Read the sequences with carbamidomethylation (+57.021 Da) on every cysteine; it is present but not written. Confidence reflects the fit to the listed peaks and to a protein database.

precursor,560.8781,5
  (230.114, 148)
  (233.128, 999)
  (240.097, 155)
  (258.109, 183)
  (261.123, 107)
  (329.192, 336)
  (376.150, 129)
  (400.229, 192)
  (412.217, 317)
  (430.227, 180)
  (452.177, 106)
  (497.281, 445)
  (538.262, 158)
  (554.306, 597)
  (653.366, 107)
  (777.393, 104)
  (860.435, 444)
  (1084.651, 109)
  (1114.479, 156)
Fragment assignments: 329.192 (y3); 400.229 (y4); 497.281 (y5); 554.306 (y6); 653.366 (y7); 538.262 (y17(3+)); 777.393 (b8); 240.097 (int P(+15.99)GS-H2O); 258.109 (int P(+15.99)GS); 412.217 (int QGLP(+15.99))
Sequence: GHNGLQGLP(+15.99)GIAGHHGDQGAP(+15.99)GSVGPAGPR, 30%

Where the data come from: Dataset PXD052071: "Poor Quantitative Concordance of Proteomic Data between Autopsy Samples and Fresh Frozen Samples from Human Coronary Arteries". The sample was sourced from Homo sapiens. The sample: material: left anterior descending coronary artery, proximal segment. The protein sample was treated with trypsin for digestion. Acquisition details: instrument Q Exactive HF, fragmentation HCD.